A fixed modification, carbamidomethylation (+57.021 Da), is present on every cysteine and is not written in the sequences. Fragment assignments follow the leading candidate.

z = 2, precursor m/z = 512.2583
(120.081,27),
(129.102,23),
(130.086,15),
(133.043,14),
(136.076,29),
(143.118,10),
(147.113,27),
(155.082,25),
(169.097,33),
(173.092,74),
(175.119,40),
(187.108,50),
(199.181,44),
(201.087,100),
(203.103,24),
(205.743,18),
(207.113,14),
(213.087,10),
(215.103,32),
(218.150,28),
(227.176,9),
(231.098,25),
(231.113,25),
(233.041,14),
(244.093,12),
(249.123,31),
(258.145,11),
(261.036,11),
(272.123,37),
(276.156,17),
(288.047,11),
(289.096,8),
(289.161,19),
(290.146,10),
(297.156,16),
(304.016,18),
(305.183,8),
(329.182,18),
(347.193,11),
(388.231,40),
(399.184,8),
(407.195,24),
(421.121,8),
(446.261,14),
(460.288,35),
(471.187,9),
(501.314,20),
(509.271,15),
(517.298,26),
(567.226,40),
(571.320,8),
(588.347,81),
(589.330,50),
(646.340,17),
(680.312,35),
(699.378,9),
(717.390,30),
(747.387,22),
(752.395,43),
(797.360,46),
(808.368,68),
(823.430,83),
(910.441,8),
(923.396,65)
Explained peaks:
| m/z | ion |
|---|---|
| 175.12 | y_1 |
| 460.29 | y_4 |
| 589.33 | y_5 |
| 752.40 | y_6 |
| 823.43 | y_7 |
| 201.09 | b_2 |
| 272.12 | b_3 |
| 571.32 | y_5-H2O |
| 173.09 | a_2 |
| 136.08 | Y immonium |
What it could be:
#1 AEAYESVVR - secure
Modified residues: none | Theoretical neutral mass: 1022.5033 Da | Mass error: -1.2 ppm | Intensity explained: 28% | Cleavages seen: 5 of 8 | Species: Homo sapiens | Precursor neutral mass: 1022.502 Da | Stretches of unproven order: A1-E2, S6-V8
Another precursor seems to contribute: VDGALCMEK (2+), giving y_1 147.11, b_2 215.10, y_2 276.16, y_3 407.20, y_4 567.23, y_5 680.31, y_7 808.37, y_8 923.40

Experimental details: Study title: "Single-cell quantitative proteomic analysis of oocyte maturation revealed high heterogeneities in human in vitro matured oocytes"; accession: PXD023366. The sample is from Homo sapiens. Experimental condition: material: oocyte (single cell); time: germinal vesicle stage; treatment: none (immature). Protease: trypsin. Precursors were fragmented using HCD; instrument: Q Exactive HF.